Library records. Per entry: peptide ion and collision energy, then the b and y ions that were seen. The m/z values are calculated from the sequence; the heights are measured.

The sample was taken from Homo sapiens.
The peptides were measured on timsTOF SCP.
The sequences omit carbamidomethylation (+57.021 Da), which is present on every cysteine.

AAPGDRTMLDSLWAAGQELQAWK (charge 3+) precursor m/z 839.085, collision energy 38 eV
333.192 99 y2
404.229 56 y3
457.232 20 b9 2+
532.288 71 y4
558.261 66 b11 2+
644.328 77 y11 2+
645.372 65 y5
707.843 100 b13 2+
743.361 69 b14 2+
744.386 75 y13 2+
774.414 55 y6
778.880 67 b15 2+
800.372 40 b8
871.420 56 b17 2+
902.473 66 y7
913.456 65 b9
935.941 89 b18 2+
959.495 59 y8
1028.483 46 b10
1030.532 40 y9
1101.569 61 y10
1115.515 71 b11
1187.086 48 y21 2+
1228.599 54 b12

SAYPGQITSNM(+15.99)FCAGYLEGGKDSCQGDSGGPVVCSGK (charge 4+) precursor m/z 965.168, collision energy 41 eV
291.166 50 y3
322.140 43 b3
373.697 26 y7 2+
451.197 77 y4
474.234 68 y10 2+
550.265 44 y5
604.273 55 b6
649.334 52 y6
717.357 100 b7
746.387 47 y7
747.819 34 y15 2+
803.408 53 y8
818.404 35 b8
860.429 38 y9
926.402 27 y19 2+
990.923 98 y20 2+
1047.465 44 y21 2+
1119.510 44 y12
1157.507 64 y23 2+
1166.515 26 b11

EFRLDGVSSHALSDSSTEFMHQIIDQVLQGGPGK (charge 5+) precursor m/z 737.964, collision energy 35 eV
301.187 32 y3
328.690 39 y7 2+
358.208 39 y4
415.230 64 y5
442.253 30 y9 2+
543.289 61 y6
564.775 29 b10 2+
600.294 9 b11 2+
656.373 55 y7
656.836 49 b12 2+
661.330 22 b5
700.352 48 b13 2+
745.410 100 y14 2+
755.441 45 y8
757.865 31 b14 2+
801.381 32 b15 2+
844.897 31 b16 2+
883.500 19 y9
884.464 9 y16 2+
895.421 20 b17 2+
948.985 31 y17 2+
959.943 26 b18 2+
998.527 25 y10
1033.477 41 b19 2+

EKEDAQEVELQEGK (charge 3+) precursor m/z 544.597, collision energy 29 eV
287.129 41 b5 2+
287.663 60 y5 2+
333.177 48 y3
351.159 49 b6 2+
387.187 25 b3
415.680 55 b7 2+
461.235 60 y4
502.214 70 b4
530.269 41 y9 2+
573.251 34 b5
574.320 48 y5
586.278 24 b10 2+
701.310 32 b6
703.362 100 y6
802.430 51 y7
830.353 42 b7
929.421 17 b8
931.473 34 y8

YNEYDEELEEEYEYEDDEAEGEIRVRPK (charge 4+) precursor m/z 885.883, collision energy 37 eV
407.156 60 b3
570.219 33 b4
685.246 55 b5
699.870 63 y12 2+
757.384 90 y13 2+
814.289 43 b6
821.905 100 y14 2+
903.437 99 y15 2+
967.958 61 y16 2+

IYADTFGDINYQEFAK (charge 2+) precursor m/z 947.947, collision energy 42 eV
218.150 57 y2
277.155 56 b2
348.192 100 b3
365.218 74 y3
463.219 85 b4
494.261 83 y4
564.266 90 b5
622.320 72 y5
711.335 77 b6
768.356 44 b7
785.383 45 y6
883.383 51 b8
899.426 88 y7
996.467 17 b9
1012.510 33 y8
1127.537 55 y9
1184.558 22 y10
1331.627 31 y11
1432.674 53 y12
1547.701 36 y13
1618.738 20 y14

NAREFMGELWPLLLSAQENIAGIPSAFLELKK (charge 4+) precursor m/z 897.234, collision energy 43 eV
516.808 52 y9 2+
524.748 66 b9 2+
617.787 60 b10 2+
618.299 46 b5
630.419 39 y5
749.340 26 b6
777.487 15 y6
806.361 53 b7
848.524 6 y7
935.404 58 b8
935.556 33 y8
958.528 71 y18 2+
1015.070 75 y19 2+
1032.609 39 y9
1043.525 100 b18 2+
1048.488 44 b9
1176.681 34 y22 2+
1234.567 23 b10
1273.751 39 y12

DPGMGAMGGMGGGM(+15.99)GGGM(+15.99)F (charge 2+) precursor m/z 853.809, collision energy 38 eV
270.108 52 b3
313.122 54 y2
370.143 31 y3
401.149 37 b4
427.165 24 y4
458.170 42 b5
484.186 35 y5
529.208 100 b6
631.221 58 y6
660.248 52 b7
688.243 68 y7
717.269 41 b8
745.264 31 y8
774.291 35 b9
802.286 46 y9
905.331 62 b10
962.353 30 b11
990.348 24 y11
1019.374 18 b12
1047.369 18 y12
1076.396 26 b13
1178.410 37 y13
1223.431 27 b14
1280.453 38 b15
1306.468 26 y15
1337.474 27 b16

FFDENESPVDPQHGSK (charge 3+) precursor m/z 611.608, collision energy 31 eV
410.171 34 b3
428.225 46 y4
482.746 31 y9 2+
526.262 74 y10 2+
539.214 47 b4
653.257 29 b5
653.337 100 y6
768.363 47 y7
843.374 72 y15 2+
843.855 36 b15 2+
867.432 62 y8
964.485 39 y9
1051.517 43 y10

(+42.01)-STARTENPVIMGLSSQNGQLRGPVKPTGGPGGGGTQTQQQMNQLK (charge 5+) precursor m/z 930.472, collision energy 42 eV
401.688 84 b7 2+
450.215 100 b8 2+
499.749 60 b9 2+
502.298 43 y4
556.291 46 b10 2+
621.811 55 b11 2+
623.814 60 y10 2+
633.339 84 y5
650.322 66 b12 2+
688.326 40 b6
706.864 83 b13 2+
761.397 42 y6
802.369 55 b7
889.456 38 y7
998.490 34 b9
1111.574 92 b10
1118.562 68 y9
1246.621 12 y10
1299.636 11 b12

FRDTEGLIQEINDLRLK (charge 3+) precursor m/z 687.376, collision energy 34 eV
260.197 64 y2
322.708 76 y5 2+
379.730 66 y6 2+
416.298 34 y3
436.272 59 y7 2+
529.382 64 y4
564.822 13 y9 2+
595.296 85 b10 2+
644.409 51 y5
649.294 61 b5
677.906 100 y11 2+
706.315 40 b6
758.452 59 y6
819.400 52 b7
821.462 42 y14 2+
871.536 65 y7
900.966 49 b15 2+
932.484 51 b8
957.508 98 b16 2+
1000.579 6 y8
1060.542 35 b9
1128.637 39 y9
1189.585 14 b10
1302.669 27 b11

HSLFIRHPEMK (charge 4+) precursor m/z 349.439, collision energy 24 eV
321.157 74 y5 2+
338.182 71 b3
377.722 30 b6 2+
407.196 74 y3
446.251 71 b7 2+
455.750 100 y7 2+
485.251 75 b4
504.249 68 y4
529.284 85 y8 2+
559.299 93 b9 2+
754.436 37 b6
797.409 62 y6

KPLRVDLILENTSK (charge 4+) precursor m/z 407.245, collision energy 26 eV
578.278 32 y5
589.369 88 b10 2+
691.362 66 y6
709.436 100 b6
822.520 38 b7
1032.557 8 y9